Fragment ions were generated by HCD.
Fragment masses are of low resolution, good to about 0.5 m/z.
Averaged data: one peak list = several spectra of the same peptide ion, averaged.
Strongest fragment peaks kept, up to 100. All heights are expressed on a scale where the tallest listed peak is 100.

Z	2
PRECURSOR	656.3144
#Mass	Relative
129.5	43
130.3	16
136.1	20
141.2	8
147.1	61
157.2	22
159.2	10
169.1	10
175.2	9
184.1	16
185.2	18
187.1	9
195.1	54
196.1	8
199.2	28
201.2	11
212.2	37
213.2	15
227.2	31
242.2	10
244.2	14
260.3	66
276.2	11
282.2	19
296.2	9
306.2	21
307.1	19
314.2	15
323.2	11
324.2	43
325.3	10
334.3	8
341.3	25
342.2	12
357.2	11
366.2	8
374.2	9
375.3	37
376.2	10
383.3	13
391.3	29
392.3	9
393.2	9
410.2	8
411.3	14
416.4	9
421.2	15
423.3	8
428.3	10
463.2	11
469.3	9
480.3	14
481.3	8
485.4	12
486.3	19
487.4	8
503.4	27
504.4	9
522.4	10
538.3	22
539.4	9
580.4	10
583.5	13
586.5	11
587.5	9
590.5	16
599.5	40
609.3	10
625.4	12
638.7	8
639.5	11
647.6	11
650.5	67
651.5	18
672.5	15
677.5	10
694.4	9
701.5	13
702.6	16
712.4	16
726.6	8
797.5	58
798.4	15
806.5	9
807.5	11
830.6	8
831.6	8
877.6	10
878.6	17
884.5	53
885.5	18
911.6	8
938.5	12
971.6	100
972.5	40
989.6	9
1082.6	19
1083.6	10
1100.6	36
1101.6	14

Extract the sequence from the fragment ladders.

Precursor m/z = 656.3144, charge = 2+, neutral mass = 1310.614 Da.

Here is the y series, read from the C-terminus and starting from water plus a proton (19.018):
y1 147.1: +128.1 = K/Q
y2 260.3: +113.2 = L/I
y3 375.3: +115.0 = D
y4 503.4: +128.1 = K/Q
y5 650.5: +147.1 = F
y6 797.5: +147.0 = F
y7 884.5: +87.0 = S
y8 971.6: +87.1 = S
y9 1100.6: +129.0 = E
How far from the last y ion to MH+? 211.0 = a gap that fits N + P (order open)

Starting from a proton (1.007), the b series reads from the N-terminus:
b2 212.2: +211.2 = a gap that fits N + P (order open)
b3 341.3: +129.1 = E
b4 428.3: +87.0 = S

Together the steps give [gap 211.2]ESSFF(K/Q)DL(K/Q), with each open stretch written as its mass. L = Leu or Ile.

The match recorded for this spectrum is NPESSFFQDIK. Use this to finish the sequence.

211.2: NP, 211.096 by calculation
Total: 1310.614 Da calculated, 1310.614 Da from the precursor.

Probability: 0.99
Annotation: 971.6 is y8, 650.5 is y5, 260.3 is y2, 147.1 is y1, 797.5 is y6, 195.1 is b2-NH3, 884.5 is y7, 324.2 is b3-NH3, 599.5 is y10²⁺, 972.5 is y8 iso1, 212.2 is b2, 375.3 is y3, 1100.6 is y9, 503.4 is y4, 341.3 is b3, 1082.6 is y9-H2O, 486.3 is y4-NH3 or y8²⁺, 885.5 is y7 iso1, 651.5 is y5 iso1, 184.1 is a2, 798.4 is y6 iso1, 411.3 is b4-NH3, 1101.6 is y9 iso1, 485.4 is y4-H2O, 647.6 is precursor-H2O²⁺, 323.2 is b3-H2O, 428.3 is b4, 376.2 is y3 iso1, 242.2 is y2-H2O, 504.4 is y4 iso1, 410.2 is b4-H2O